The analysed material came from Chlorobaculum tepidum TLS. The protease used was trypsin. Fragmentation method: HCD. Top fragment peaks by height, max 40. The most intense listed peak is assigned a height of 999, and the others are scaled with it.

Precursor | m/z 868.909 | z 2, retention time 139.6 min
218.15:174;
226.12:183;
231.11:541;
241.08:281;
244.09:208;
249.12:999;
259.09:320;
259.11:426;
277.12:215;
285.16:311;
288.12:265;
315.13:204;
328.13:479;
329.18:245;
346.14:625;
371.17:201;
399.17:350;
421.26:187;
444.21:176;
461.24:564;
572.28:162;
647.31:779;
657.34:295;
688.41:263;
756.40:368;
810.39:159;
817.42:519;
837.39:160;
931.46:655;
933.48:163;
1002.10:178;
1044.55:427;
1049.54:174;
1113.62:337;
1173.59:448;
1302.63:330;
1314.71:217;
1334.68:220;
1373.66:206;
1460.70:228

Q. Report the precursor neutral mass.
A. Take the m/z, subtract 1.00728, multiply what remains by 2, and you get 1735.803 Da.

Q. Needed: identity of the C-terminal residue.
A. Lysine, K.

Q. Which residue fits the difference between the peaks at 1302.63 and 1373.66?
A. The interval measures 71.03 and matches alanine (A), residue mass 71.04.

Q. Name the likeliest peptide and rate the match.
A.
#1 EFSAEELNGLWNEAK (99%)

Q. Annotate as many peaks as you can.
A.
218.15 y2
241.08 internal EE-H2O
244.09 internal NE
249.12 a2
259.09 internal EE
259.11 b2-H2O
277.12 b2
285.16 internal LNG
288.12 internal SAE
315.13 internal NEA
329.18 y3-H2O
346.14 b3-H2O
444.21 y4-NH3
461.24 y4
647.31 y5
817.42 y7
931.46 y8
1044.55 y9
1173.59 y10
1302.63 y11
1373.66 y12
1460.70 y13

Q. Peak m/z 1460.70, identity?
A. The peak at m/z 1460.70 is y13: the last 13 residues (SAEELNGLWNEAK), charge 1+.

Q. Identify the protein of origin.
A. Nucleoside triphosphate pyrophosphohydrolase (mazG, Q8KAR9), residues 255 to 269.

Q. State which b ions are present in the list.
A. b2.